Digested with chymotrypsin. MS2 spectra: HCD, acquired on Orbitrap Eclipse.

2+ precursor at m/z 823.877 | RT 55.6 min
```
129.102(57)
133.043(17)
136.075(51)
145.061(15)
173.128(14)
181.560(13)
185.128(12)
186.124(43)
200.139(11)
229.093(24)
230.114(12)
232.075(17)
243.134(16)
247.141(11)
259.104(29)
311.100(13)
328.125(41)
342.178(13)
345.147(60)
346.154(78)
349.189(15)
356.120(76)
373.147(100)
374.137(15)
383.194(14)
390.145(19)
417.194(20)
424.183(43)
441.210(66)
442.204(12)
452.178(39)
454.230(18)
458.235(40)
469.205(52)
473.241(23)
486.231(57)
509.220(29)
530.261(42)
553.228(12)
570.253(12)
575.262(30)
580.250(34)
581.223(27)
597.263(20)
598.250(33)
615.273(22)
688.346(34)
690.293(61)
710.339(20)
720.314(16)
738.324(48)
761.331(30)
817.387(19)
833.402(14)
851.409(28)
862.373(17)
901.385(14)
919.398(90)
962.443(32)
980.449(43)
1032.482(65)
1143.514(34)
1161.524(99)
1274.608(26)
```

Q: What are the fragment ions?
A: 345.147 (y2+ +YY), 473.241 (y3+ +K), 530.261 (y4+ +G), 690.293 (y5+ +C(+57.02)), 761.331 (y6+ +A), 862.373 (y7+ +T), 919.398 (y8+ +G), 1032.482 (y9+ +L), 1161.524 (y10+ +E), 1274.608 (y11+ +I), 145.061 (b2+ +SG), 259.104 (b3+ +N), 373.147 (b4+ +N), 486.231 (b5+ +I), 615.273 (b6+ +E), 901.385 (y8-H2O+), 1143.514 (y10-H2O+), 356.120 (b4-NH3+), 469.205 (b5-NH3+), 597.263 (b6-H2O+), 598.250 (b6-NH3+), 458.235 (a5+), 186.124 (int(GK)), 229.093 (int(NN)), 230.114 (int(GTA)), 232.075 (int(AC(+57.02))), 243.134 (int(IE)), 342.178 (int(NNI)), 346.154 (int(C(+57.02)GK)), 349.189 (int(GKY)), 390.145 (int(GTAC(+57.02))), 417.194 (int(AC(+57.02)GK)), 509.220 (int(C(+57.02)GKY)), 133.043 (imm(C(cam))), 136.075 (imm(Y))

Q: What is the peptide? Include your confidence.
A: SGNNIELGTAC(+57.02)GKYY, probability 99%

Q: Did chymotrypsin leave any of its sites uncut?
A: Total missed: 2 (after L7 and Y14).

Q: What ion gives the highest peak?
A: m/z 373.147 = b4+; the first 4 residues (SGNN), charge 1+.